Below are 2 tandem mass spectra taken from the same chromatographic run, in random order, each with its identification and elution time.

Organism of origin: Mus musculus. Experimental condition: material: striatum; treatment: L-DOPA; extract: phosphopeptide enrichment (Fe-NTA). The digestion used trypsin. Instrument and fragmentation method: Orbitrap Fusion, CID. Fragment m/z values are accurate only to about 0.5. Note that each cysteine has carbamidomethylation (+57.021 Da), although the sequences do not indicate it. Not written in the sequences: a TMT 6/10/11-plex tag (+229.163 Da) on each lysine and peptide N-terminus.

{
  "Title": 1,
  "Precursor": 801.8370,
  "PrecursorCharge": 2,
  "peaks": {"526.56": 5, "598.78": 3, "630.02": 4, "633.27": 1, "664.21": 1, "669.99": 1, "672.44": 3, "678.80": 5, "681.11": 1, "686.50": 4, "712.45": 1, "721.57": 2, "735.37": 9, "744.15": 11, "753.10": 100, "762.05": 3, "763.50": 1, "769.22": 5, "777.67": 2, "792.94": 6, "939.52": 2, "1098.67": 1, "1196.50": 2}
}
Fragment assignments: b8^2+ = 598.78, b9-98^2+ = 630.02, b9^2+ = 678.80, b10-98^2+ = 686.50, b5-98 = 712.45, b10^2+ = 735.37, precursor-98^2+ = 753.10, precursor-18^2+ = 792.94, b6 = 939.52, b8-98 = 1098.67, b8 = 1196.50
Match: RAS(+79.97)GEEQECLD
How sure: confident
Also possible: nothing close
Eluted at 46.2 min

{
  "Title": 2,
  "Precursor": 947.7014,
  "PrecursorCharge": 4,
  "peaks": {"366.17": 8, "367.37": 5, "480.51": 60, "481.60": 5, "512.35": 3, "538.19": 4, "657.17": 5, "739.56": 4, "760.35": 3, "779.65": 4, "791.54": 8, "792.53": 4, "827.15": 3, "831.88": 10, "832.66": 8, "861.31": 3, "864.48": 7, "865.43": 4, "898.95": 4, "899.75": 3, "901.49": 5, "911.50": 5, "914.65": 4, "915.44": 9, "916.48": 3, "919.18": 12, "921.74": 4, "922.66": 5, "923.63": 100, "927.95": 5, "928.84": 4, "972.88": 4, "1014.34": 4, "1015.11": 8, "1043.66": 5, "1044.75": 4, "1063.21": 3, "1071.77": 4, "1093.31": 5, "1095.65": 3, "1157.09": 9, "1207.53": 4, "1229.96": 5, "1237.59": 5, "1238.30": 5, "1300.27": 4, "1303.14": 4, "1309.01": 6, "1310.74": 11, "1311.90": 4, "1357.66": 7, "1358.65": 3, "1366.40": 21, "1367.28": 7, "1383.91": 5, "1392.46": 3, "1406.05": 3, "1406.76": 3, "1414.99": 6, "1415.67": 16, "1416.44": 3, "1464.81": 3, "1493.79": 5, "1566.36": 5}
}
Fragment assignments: y4^2+ = 480.51, b5 = 760.35, y11^2+ = 831.88, b13^2+ = 922.66, precursor-98^4+ = 923.63, y13^2+ = 972.88, b15-98^2+ = 1014.34, b19-98^2+ = 1207.53, b20^2+ = 1300.27, b21^2+ = 1357.66, b22-98^2+ = 1366.40
Match: EEQSGPVDEKGNDS(+79.97)DGEAESDDPEKK
How sure: probable
Also possible: nothing close
Eluted at 73.0 min